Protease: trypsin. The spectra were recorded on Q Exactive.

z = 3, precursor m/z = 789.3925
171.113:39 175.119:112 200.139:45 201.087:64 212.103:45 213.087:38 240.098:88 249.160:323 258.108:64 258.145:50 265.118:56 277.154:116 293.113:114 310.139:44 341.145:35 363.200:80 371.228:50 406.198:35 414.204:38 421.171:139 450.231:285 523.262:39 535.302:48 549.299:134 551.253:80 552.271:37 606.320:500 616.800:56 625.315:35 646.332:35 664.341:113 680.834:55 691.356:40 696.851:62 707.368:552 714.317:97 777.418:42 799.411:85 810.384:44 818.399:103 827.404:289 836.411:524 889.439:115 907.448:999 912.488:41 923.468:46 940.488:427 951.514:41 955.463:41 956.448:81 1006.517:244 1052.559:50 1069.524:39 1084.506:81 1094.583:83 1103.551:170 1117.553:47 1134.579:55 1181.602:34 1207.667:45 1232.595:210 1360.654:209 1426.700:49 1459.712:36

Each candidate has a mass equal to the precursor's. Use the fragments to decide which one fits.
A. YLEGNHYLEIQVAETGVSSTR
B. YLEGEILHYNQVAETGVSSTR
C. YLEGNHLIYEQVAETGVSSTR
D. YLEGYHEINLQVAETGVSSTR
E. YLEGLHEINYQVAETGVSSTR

The answer is YLEGNHLIYEQVAETGVSSTR, option C. Matched b and y ion counts: 18 for A, 17 for B, 22 for C, 17 for D and 19 for E.

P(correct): 99%
Peak identities: 175.119 y1, 363.200 y3, 450.231 y4, 549.299 y5, 606.320 y6, 707.368 y7, 836.411 y8, 907.448 y9, 1006.517 y10, 1134.579 y11, 277.154 b2, 406.198 b3, 714.317 b6, 827.404 b7, 414.204 b7^2, 940.488 b8, 1103.551 b9, 1232.595 b10, 616.800 b10^2, 1360.654 b11, 680.834 b11^2, 1459.712 b12, 818.399 y8-H2O, 889.439 y9-H2O, 1117.553 y11-NH3, 810.384 b7-NH3, 923.468 b8-NH3, 249.160 a2, 799.411 a7, 912.488 a8, 171.113 internal VA, 201.087 internal AE, 240.098 internal EQ-H2O, 258.108 internal EQ, 258.145 internal TGV, 265.118 internal YE-CO, 293.113 internal YE, 421.171 internal YEQ